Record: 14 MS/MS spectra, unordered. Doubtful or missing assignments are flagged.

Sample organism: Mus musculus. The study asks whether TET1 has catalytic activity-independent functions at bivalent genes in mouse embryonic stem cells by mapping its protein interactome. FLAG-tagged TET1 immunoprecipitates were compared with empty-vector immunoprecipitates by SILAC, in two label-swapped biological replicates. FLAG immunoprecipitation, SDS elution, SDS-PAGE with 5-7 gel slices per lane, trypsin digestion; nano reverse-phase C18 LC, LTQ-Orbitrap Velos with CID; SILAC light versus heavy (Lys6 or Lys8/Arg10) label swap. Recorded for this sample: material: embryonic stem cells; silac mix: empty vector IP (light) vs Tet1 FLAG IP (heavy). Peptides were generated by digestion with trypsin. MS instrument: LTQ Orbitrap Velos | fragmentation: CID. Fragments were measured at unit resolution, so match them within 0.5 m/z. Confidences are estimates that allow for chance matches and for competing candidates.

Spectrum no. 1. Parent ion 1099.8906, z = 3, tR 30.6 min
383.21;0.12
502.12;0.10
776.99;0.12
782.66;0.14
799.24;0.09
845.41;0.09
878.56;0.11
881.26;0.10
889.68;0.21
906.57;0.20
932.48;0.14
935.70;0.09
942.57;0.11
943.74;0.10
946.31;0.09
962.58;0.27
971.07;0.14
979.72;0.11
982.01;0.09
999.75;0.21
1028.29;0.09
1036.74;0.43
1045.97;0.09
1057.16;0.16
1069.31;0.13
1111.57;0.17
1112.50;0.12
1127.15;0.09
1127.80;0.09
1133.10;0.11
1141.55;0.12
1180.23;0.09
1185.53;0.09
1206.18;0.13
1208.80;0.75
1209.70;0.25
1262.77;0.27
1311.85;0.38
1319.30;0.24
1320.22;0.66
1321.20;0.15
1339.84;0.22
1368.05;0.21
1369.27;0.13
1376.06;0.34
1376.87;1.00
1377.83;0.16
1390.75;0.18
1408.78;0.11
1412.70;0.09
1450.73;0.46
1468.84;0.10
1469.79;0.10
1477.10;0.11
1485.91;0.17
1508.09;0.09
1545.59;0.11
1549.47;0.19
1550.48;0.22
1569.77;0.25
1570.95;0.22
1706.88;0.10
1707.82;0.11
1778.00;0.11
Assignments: 1111.57 -> y11, 1208.80 -> y12, 1339.84 -> y13, 1468.84 -> y14, 1569.77 -> y15, 1706.88 -> y16, 1778.00 -> y17, 889.68 -> y17++, 946.31 -> y18++, 1141.55 -> y21++, 1262.77 -> y23++, 1376.06 -> y25++, 1045.97 -> b18++, 1450.73 -> y14-H2O, 383.21 -> b4-NH3, 1390.75 -> b12-NH3, 906.57 -> b16-H2O++, 971.07 -> b17-H2O++, 1036.74 -> b18-H2O++, 1112.50 -> y11 iso1, 1209.70 -> y12 iso1, 1469.79 -> y14 iso1, 1570.95 -> y15 iso1, 1707.82 -> y16 iso1
What it could be:
1) QAEAFLNNQEYVLAHTEMPTTLEGAEAAIK(+8): fairly confident, 90%
Calculated mass: 3296.6115 Da
Mass error: +11.7 ppm
Source protein: Spectrin beta chain, non-erythrocytic 1 (Sptbn1, Q62261)
Residues: 1180-1209
Measured neutral mass: 3296.650 Da
Stretches of unproven order: Q1-F5, L6-N7, N8-Q9, E10-V12, T20-K30

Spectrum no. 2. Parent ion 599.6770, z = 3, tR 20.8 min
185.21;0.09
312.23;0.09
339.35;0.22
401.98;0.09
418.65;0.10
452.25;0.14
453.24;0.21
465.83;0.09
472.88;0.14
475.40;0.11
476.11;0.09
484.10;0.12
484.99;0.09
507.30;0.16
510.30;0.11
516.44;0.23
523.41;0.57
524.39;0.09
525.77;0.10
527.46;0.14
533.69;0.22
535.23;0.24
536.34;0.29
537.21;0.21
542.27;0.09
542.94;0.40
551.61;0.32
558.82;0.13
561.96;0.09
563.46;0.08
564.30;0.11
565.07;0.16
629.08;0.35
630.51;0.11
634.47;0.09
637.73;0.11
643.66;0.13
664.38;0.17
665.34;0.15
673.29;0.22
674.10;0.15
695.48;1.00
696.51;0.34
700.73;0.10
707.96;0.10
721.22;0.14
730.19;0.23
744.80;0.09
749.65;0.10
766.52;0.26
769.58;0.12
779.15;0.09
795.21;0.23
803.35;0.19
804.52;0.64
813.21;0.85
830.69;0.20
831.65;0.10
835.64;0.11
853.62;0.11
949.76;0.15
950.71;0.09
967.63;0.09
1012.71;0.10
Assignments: 339.35 -> y3, 452.25 -> y4, 523.41 -> y5, 695.48 -> y7, 766.52 -> y8, 853.62 -> y9, 967.63 -> y10, 813.21 -> y16++, 634.47 -> b6, 472.88 -> b9++, 551.61 -> b11++, 730.19 -> b15++, 629.08 -> b13-H2O++, 516.44 -> b10++ or b5-NH3, 524.39 -> y5 iso1, 696.51 -> y7 iso1
What it could be:
1) ATPR(+10)PTPVNSATAALPSK(+8): confident, 99%
Calculated mass: 1795.9911 Da
Mass error: +10.0 ppm
Source protein: Treacle protein (Tcof1, O08784)
Residues: 103-120
Measured neutral mass: 1796.009 Da
Stretches of unproven order: A1-T2, P3-T6, P7-V8, T12-A13, P16-K18

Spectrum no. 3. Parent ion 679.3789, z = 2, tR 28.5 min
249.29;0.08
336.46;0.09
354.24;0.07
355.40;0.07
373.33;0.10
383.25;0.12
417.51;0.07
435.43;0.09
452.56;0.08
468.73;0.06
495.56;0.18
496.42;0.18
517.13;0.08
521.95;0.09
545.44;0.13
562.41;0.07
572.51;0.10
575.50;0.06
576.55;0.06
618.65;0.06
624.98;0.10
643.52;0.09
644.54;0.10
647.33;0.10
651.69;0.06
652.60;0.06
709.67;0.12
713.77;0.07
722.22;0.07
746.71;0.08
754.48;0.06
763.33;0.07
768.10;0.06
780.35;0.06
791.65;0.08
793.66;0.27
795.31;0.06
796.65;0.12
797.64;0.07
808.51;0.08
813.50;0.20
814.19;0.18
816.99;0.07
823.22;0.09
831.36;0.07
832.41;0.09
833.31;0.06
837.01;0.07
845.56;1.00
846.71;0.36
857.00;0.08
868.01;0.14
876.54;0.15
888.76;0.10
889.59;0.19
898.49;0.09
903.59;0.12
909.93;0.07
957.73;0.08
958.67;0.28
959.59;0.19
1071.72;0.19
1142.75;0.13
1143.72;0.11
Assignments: 373.33 -> y3, 545.44 -> y5, 845.56 -> y7, 958.67 -> y8, 1071.72 -> y9, 1142.75 -> y10, 813.50 -> b7, 355.40 -> y3-H2O, 383.25 -> b4-NH3, 496.42 -> b5-NH3, 846.71 -> y7 iso1, 959.59 -> y8 iso1, 1143.72 -> y10 iso1
What it could be:
1) QSALLWNATFAK(+8): confident, 99%
Calculated mass: 1356.7281 Da
Mass error: +11.1 ppm
Source protein: Telomere-associated protein RIF1 (Rif1, Q6PR54)
Residues: 927-938
Measured neutral mass: 1356.743 Da
Stretches of unproven order: Q1-S2, W6-N7, A8-T9, F10-K12

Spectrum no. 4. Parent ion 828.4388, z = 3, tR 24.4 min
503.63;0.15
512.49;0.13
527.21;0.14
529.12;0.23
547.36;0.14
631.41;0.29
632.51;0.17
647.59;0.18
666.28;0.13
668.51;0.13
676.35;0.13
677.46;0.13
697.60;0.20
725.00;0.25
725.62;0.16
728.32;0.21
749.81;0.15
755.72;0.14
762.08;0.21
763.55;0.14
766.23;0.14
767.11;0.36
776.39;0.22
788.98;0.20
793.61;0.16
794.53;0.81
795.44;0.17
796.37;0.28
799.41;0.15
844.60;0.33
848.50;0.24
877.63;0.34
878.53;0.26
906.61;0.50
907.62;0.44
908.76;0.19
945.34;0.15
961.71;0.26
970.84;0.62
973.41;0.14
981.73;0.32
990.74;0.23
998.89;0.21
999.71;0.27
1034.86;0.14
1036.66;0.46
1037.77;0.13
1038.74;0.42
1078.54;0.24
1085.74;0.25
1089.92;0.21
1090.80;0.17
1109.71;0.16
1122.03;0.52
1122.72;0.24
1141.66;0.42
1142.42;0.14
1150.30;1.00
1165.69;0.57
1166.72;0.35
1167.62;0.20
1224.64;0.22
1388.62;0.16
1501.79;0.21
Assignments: 631.41 -> y5, 794.53 -> y6, 907.62 -> y7, 1036.66 -> y8, 1165.69 -> y9, 647.59 -> y10++, 877.63 -> y14++, 1034.86 -> y17++, 1122.03 -> y19++, 788.98 -> b14++, 795.44 -> y6 iso1, 908.76 -> y7 iso1, 1037.77 -> y8 iso1, 1166.72 -> y9 iso1
What it could be:
1) (cam)-ALSSEGKPYVTKEELYQNLTR: tentative, 45%
2) ALSSEGK(cam)PYVTKEELYQNLTR: doubtful, 15%
3) ALSSE(cam)GKPYVTKEELYQNLTR: doubtful, 10%
4) other: doubtful, 30%
Measured neutral mass: 2482.295 Da

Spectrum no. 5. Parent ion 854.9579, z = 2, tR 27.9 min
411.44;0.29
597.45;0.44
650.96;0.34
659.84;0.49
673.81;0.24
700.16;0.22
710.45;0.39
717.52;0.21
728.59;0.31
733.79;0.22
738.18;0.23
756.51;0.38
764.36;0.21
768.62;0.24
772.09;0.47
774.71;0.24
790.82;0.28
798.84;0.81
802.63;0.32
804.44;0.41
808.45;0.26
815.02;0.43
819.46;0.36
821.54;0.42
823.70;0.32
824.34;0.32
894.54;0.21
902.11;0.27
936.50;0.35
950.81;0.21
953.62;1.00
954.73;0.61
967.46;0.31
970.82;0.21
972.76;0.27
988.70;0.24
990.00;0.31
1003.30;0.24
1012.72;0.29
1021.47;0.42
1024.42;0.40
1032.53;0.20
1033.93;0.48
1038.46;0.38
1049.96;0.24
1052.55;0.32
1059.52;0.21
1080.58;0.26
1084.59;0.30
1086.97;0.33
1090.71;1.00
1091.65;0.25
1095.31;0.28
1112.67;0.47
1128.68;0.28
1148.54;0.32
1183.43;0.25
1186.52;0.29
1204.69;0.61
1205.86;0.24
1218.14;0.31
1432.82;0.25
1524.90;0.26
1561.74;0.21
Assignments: 411.44 -> y3, 597.45 -> y5, 710.45 -> y6, 953.62 -> y8, 1090.71 -> y9, 1204.69 -> y10, 1432.82 -> y12, 756.51 -> b6, 1112.67 -> b9, 1524.90 -> b13, 954.73 -> y8 iso1, 1091.65 -> y9 iso1, 1205.86 -> y10 iso1
What it could be:
1) LYDLNHNEIGELIR(+10): confident, 99%
Calculated mass: 1707.8820 Da
Mass error: +11.3 ppm
Source protein: U5 small nuclear ribonucleoprotein 200 kDa helicase (Snrnp200, Q6P4T2)
Residues: 1153-1166
Measured neutral mass: 1707.901 Da
Stretches of unproven order: L1-Y2, D3-L4, N7-E8, G10-E11

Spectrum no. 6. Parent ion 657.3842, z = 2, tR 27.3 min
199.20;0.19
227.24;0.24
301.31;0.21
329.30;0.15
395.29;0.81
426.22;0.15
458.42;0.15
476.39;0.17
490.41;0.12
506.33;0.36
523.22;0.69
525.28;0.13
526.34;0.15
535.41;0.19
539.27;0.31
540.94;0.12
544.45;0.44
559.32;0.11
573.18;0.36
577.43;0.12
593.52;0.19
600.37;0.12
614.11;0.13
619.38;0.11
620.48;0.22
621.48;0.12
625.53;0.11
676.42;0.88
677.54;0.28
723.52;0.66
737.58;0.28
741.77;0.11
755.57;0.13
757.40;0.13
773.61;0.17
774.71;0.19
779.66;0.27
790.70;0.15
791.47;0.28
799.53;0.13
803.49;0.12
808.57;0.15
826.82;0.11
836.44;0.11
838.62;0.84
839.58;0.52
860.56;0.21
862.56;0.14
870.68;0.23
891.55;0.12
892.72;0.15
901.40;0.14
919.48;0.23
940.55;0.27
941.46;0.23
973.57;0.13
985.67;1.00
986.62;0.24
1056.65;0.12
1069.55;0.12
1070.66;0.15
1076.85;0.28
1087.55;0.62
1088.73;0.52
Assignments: 395.29 -> y3, 523.22 -> y4, 737.58 -> y6, 838.62 -> y7, 985.67 -> y8, 329.30 -> b4, 476.39 -> b5, 577.43 -> b6, 791.47 -> b8, 919.48 -> b9, 619.38 -> y5-NH3, 458.42 -> b5-H2O, 559.32 -> b6-H2O, 301.31 -> a4, 839.58 -> y7 iso1, 986.62 -> y8 iso1
What it could be:
1) ATGVFTTLQPLR(+10): confident, 99%
Calculated mass: 1312.7379 Da
Mass error: +12.2 ppm
Source protein: Fibronectin (Fn1, P11276)
Residues: 1077-1088
Measured neutral mass: 1312.754 Da
Stretches of unproven order: A1-V4, T7-L8, P10-R12

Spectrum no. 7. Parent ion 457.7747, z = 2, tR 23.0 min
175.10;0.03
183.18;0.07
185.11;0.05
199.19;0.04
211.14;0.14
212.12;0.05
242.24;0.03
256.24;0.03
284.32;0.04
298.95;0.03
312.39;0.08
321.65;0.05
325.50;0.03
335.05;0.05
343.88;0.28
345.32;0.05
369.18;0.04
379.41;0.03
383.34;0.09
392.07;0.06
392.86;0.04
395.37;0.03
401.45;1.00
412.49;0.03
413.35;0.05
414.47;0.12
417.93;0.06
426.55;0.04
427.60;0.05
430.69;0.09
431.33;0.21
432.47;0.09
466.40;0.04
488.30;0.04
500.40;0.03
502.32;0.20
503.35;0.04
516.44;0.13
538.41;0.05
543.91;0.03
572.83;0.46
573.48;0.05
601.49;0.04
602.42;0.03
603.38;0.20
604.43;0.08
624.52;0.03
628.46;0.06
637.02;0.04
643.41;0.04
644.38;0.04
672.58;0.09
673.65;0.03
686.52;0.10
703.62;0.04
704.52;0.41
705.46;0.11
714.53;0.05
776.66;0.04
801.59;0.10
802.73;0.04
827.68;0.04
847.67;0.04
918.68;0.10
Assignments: 185.11 -> y1, 431.33 -> y3, 502.32 -> y4, 603.38 -> y5, 704.52 -> y6, 801.59 -> y7, 401.45 -> y7++, 211.14 -> b2, 312.39 -> b3, 686.52 -> y6-H2O, 343.88 -> y6-H2O++, 395.37 -> b4-H2O, 466.40 -> b5-H2O, 183.18 -> a2, 432.47 -> y3 iso1, 503.35 -> y4 iso1, 604.43 -> y5 iso1, 705.46 -> y6 iso1, 802.73 -> y7 iso1
What it could be:
1) LPTTAFVR(+10): confident, 99%
Calculated mass: 913.5261 Da
Mass error: +9.6 ppm
Source protein: Probable helicase senataxin (Setx, A2AKX3)
Residues: 495-502
Measured neutral mass: 913.535 Da
Stretches of unproven order: F6-V7

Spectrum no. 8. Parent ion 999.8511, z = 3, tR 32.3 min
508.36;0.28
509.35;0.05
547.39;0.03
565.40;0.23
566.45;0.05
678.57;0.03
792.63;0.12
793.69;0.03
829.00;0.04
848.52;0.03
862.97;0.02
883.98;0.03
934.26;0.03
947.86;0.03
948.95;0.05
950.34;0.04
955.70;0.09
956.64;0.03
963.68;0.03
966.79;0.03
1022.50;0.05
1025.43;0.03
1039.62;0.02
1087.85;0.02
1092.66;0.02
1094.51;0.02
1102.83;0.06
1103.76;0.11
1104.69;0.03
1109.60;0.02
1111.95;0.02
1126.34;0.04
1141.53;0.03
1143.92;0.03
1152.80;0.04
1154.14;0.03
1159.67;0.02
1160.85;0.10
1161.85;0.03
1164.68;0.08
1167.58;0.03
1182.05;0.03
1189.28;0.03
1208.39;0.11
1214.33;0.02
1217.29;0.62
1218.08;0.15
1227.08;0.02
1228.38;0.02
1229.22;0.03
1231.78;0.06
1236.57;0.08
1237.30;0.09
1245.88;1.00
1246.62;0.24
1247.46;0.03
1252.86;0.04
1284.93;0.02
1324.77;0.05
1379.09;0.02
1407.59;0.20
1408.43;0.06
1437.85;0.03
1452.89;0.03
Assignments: 508.36 -> y4, 565.40 -> y5, 678.57 -> y6, 792.63 -> y7, 955.70 -> y8, 1102.83 -> y9, 1231.78 -> y10, 1039.62 -> b9, 1324.77 -> b12, 1437.85 -> b13, 848.52 -> b15++, 1103.76 -> b19++, 1160.85 -> b20++, 1217.29 -> b21++, 1245.88 -> b22++, 1407.59 -> b25++, 1208.39 -> b21-H2O++, 1236.57 -> b22-H2O++, 509.35 -> y4 iso1, 566.45 -> y5 iso1, 793.69 -> y7 iso1, 956.64 -> y8 iso1
What it could be:
1) LVLDK(+8)DM(ox)AEEGVLEEAEFYNIGPLIR(+10): fairly confident, 90%
Calculated mass: 2996.5172 Da
Mass error: +4.8 ppm
Source protein: Potassium channel tetramerisation domain containing 17 (Kctd17, E0CYQ0)
Residues: 90-115
Measured neutral mass: 2996.531 Da
Stretches of unproven order: L1-E9, E10-V12, P23-I25

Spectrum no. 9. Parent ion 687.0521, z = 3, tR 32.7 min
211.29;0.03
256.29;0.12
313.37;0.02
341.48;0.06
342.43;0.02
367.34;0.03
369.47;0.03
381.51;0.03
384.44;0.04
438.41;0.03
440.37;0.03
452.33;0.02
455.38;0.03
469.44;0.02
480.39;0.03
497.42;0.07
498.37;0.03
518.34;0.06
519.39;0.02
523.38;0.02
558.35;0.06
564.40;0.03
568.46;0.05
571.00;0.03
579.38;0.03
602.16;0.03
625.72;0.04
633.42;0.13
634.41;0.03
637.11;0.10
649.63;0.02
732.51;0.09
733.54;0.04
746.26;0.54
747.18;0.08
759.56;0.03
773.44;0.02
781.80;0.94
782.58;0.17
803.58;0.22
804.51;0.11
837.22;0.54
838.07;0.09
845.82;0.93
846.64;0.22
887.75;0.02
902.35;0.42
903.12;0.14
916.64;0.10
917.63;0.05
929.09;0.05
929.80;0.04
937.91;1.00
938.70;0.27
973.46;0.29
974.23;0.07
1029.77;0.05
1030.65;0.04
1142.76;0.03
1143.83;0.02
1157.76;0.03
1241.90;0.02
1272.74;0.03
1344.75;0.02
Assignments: none made
What it could be: not identified
Measured neutral mass: 2058.134 Da

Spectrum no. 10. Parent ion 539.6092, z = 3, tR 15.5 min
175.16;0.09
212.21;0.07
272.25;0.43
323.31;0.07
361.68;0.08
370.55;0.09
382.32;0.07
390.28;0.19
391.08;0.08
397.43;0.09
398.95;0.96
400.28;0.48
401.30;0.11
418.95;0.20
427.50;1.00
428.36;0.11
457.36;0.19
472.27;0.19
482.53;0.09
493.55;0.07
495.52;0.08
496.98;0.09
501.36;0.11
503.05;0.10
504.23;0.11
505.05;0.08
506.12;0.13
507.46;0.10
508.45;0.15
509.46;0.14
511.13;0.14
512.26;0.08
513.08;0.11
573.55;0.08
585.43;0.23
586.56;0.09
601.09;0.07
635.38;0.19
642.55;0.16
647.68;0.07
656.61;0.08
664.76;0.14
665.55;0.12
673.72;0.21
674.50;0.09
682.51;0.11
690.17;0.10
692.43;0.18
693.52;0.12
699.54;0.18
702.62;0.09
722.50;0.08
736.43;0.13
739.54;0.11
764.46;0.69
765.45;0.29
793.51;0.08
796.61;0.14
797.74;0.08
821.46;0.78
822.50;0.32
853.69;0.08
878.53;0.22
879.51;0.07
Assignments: 175.16 -> y1, 272.25 -> y2, 457.36 -> y3, 585.43 -> y4, 699.54 -> y5, 796.61 -> y6, 398.95 -> y6++, 853.69 -> y7, 427.50 -> y7++, 573.55 -> y9++, 702.62 -> y11++, 472.27 -> b4, 635.38 -> b5, 764.46 -> b6, 821.46 -> b7, 673.72 -> b11++, 682.51 -> y5-NH3, 586.56 -> y4 iso1, 765.45 -> b6 iso1, 797.74 -> y6 iso1, 822.50 -> b7 iso1
What it could be:
1) GREEYEGPNKK(cam)PR: doubtful, 35%
2) GREEYEGPNK(cam)KPR: doubtful, 35%
3) other: doubtful, 30%
Measured neutral mass: 1615.806 Da

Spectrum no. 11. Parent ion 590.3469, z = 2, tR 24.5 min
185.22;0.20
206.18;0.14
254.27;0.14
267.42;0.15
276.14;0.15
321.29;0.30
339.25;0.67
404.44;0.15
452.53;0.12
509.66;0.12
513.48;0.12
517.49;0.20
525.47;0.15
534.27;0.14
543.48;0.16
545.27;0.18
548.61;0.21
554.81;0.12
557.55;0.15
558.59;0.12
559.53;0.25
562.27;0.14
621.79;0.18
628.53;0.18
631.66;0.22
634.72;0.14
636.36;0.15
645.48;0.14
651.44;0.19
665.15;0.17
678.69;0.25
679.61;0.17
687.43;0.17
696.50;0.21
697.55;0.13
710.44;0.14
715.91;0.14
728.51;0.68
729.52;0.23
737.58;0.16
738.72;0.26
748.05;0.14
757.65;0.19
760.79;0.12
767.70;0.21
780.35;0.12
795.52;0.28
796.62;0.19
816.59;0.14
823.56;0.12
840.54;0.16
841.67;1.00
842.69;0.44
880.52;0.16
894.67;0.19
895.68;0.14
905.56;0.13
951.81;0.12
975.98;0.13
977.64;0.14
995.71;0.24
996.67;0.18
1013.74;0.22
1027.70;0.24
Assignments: 185.22 -> y1, 728.51 -> y6, 841.67 -> y7, 1013.74 -> y9, 339.25 -> b3, 696.50 -> b6, 795.52 -> b7, 894.67 -> b8, 995.71 -> b9, 206.18 -> b2-H2O, 321.29 -> b3-H2O, 977.64 -> b9-H2O, 729.52 -> y6 iso1, 842.69 -> y7 iso1
What it could be:
1) R(+10)GDLPFVVTR(+10): confident, 99%
Calculated mass: 1178.6675 Da
Mass error: +10.0 ppm
Source protein: Myosin-9 (Myh9, Q8VDD5)
Residues: 1923-1932
Measured neutral mass: 1178.679 Da
Stretches of unproven order: G2-D3, P5-F6

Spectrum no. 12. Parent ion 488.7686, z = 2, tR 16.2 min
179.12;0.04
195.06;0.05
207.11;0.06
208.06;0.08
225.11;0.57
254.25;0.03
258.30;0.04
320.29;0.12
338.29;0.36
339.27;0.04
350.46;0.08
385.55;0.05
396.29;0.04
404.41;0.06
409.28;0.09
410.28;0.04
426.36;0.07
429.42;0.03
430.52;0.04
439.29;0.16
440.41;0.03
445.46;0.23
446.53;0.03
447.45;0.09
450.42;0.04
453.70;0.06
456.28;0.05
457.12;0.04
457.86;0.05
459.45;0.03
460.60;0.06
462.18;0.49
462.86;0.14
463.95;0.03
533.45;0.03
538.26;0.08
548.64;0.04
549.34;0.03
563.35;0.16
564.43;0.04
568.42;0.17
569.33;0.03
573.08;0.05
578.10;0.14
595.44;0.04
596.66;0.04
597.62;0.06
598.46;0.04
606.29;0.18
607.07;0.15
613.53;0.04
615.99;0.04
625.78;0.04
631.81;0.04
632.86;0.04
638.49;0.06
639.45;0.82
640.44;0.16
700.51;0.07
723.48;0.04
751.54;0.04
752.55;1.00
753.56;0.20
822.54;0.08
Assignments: 254.25 -> y2, 439.29 -> y4, 568.42 -> y5, 639.45 -> y6, 752.55 -> y7, 445.46 -> y8++, 225.11 -> b2, 338.29 -> b3, 409.28 -> b4, 538.26 -> b5, 595.44 -> b6, 723.48 -> b7, 822.54 -> b8, 207.11 -> b2-H2O, 320.29 -> b3-H2O, 440.41 -> y4 iso1, 569.33 -> y5 iso1, 640.44 -> y6 iso1, 753.56 -> y7 iso1
What it could be:
1) SHLAEGQVK(+8): confident, 99%
Calculated mass: 975.5229 Da
Mass error: -0.3 ppm
Source protein: Methylcytosine dioxygenase TET1 (Tet1, Q3URK3)
Residues: 700-708
Measured neutral mass: 975.523 Da
Stretches of unproven order: none

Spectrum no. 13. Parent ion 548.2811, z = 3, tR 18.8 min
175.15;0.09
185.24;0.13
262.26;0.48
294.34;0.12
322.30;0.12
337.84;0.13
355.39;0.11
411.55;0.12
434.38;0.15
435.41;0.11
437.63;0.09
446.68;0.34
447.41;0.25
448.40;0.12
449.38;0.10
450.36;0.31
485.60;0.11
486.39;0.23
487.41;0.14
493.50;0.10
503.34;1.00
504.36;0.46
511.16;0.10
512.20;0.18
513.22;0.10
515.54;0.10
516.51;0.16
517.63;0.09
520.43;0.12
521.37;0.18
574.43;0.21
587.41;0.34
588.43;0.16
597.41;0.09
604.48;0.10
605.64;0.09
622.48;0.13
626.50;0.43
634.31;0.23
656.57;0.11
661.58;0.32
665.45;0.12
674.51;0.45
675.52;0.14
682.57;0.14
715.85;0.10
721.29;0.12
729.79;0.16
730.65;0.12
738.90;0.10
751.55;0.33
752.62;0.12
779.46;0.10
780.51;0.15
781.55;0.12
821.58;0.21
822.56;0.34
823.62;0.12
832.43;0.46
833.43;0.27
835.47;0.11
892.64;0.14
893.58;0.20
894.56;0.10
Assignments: 185.24 -> y1, 322.30 -> y2, 450.36 -> y3, 587.41 -> y4, 674.51 -> y5, 821.58 -> y6, 892.64 -> y7, 446.68 -> y7++, 682.57 -> y12++, 738.90 -> y13++, 434.38 -> b4, 521.37 -> b5, 622.48 -> b6, 751.55 -> b7, 822.56 -> b8, 485.60 -> b9++, 597.41 -> b11++, 661.58 -> b12++, 262.26 -> b2-H2O, 604.48 -> b6-H2O, 588.43 -> y4 iso1, 675.52 -> y5 iso1, 752.62 -> b7 iso1, 823.62 -> b8 iso1
What it could be:
1) R(+10)IPGSTEAFSHQHR(+10): confident, 99%
Calculated mass: 1641.8239 Da
Mass error: -1.5 ppm
Source protein: Paired amphipathic helix protein Sin3a (Sin3a, Q60520)
Residues: 19-32
Measured neutral mass: 1641.821 Da
Stretches of unproven order: P3-G4

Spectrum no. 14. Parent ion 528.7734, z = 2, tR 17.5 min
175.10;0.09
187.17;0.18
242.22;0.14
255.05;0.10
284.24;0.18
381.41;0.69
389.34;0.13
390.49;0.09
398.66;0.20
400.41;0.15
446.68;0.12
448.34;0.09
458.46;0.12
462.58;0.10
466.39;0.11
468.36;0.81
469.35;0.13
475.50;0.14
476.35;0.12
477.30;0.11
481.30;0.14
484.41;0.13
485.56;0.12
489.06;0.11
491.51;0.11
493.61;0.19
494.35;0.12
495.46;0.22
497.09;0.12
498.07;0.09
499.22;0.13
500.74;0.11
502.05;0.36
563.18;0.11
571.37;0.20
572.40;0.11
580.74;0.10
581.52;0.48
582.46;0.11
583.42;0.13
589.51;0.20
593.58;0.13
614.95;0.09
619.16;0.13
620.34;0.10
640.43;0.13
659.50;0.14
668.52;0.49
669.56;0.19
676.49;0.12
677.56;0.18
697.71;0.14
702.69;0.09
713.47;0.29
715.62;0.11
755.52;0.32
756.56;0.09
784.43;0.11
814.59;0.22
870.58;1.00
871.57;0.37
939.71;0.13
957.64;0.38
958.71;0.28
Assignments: 381.41 -> y3, 468.36 -> y4, 581.52 -> y5, 668.52 -> y6, 755.52 -> y7, 870.58 -> y8, 957.64 -> y9, 187.17 -> b2, 389.34 -> b4, 589.51 -> b6, 676.49 -> b7, 571.37 -> b6-H2O, 284.24 -> b3-H2O or y2, 469.35 -> y4 iso1, 582.46 -> y5 iso1, 669.56 -> y6 iso1, 756.56 -> y7 iso1, 871.57 -> y8 iso1, 958.71 -> y9 iso1
What it could be:
1) VSDSSLSPEK(+8): confident, 99%
Calculated mass: 1055.5226 Da
Mass error: +9.1 ppm
Source protein: Telomere-associated protein RIF1 (Rif1, Q6PR54)
Residues: 1677-1686
Measured neutral mass: 1055.532 Da
Stretches of unproven order: P8-K10